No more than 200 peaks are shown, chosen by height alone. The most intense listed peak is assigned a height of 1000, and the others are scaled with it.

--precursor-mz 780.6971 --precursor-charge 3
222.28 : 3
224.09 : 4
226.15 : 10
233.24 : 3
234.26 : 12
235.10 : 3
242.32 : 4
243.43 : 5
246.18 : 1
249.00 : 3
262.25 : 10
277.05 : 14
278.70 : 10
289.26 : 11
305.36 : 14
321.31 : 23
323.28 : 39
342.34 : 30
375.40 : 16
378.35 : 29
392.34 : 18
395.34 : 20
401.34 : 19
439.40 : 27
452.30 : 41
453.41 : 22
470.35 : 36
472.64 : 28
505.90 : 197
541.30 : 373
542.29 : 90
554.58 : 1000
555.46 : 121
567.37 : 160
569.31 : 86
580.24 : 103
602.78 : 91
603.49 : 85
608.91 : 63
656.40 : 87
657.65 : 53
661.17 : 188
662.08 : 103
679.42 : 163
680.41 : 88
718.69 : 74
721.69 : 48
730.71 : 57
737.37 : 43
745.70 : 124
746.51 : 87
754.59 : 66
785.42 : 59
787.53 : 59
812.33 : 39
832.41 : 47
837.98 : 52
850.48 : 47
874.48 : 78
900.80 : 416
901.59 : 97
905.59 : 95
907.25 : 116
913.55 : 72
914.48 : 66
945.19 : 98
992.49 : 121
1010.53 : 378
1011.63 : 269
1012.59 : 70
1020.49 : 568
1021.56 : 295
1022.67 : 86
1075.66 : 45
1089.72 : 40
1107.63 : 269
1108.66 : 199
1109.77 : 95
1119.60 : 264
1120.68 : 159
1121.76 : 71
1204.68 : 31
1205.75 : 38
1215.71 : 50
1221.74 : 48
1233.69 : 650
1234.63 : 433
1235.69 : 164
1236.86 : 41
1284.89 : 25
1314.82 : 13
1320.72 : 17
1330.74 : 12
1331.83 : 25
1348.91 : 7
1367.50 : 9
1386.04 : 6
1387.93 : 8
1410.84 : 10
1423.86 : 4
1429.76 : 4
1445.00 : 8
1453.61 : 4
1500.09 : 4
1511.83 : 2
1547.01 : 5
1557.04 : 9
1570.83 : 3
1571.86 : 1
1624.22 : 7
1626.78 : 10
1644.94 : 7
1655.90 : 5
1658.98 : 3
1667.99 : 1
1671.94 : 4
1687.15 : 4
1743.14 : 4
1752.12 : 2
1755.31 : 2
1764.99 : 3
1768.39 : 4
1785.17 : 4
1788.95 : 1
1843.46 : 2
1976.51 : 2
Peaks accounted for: y3 = 321.31, y4 = 378.35, y5 = 541.30, y6 = 656.40, y7 = 785.42, y8 = 913.55, y9 = 1010.53, y9^2+ = 505.90, y10 = 1107.63, y10^2+ = 554.58, y11 = 1221.74, y12 = 1320.72, y12^2+ = 661.17, y13^2+ = 718.69, y17^2+ = 945.19, b2 = 323.28, b3 = 452.30, b5 = 679.42, b7 = 905.59, b8 = 1020.49, b9 = 1119.60, b10 = 1233.69, b15^2+ = 900.80, y11-NH3 = 1204.68, b10-H2O = 1215.71, y11-NH3^2+ or y11-H2O^2+ = 602.78, a8 or y9-H2O = 992.49, y5 13C = 542.29, b5 13C = 680.41, y9 13C = 1011.63, b8 13C = 1021.56, y10 13C = 1108.66, b9 13C = 1120.68, b10 13C = 1234.63
Ranked matches: {"(fo)-FFEARPEDVNPPKEDYGSSK": "probable"}
Modifications: formylation on the N-terminus
Chemical formula: C104H150N26O36
Calculated mass: 2339.0706 Da
Matched intensity: 70%
Backbone bonds with an ion: 14 of 19
Species: Homo sapiens
Observed mass: 2339.069 Da
Order not shown by the fragments: F1-F2, A4-R5, P6-E7, S18-K20

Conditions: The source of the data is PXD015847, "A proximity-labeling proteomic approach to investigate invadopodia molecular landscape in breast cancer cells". Source organism: Homo sapiens. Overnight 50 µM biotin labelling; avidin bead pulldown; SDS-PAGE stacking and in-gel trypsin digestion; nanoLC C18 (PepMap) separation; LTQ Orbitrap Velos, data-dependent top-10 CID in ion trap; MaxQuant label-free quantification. Experimental condition: strain: MDA-MB-231; material: cells; extract: avidin pulldown of biotinylated proteins. Proteins were subjected to digestion with trypsin. MS used: LTQ Orbitrap Velos. Fragments were measured at unit resolution, so match them within 0.5 m/z.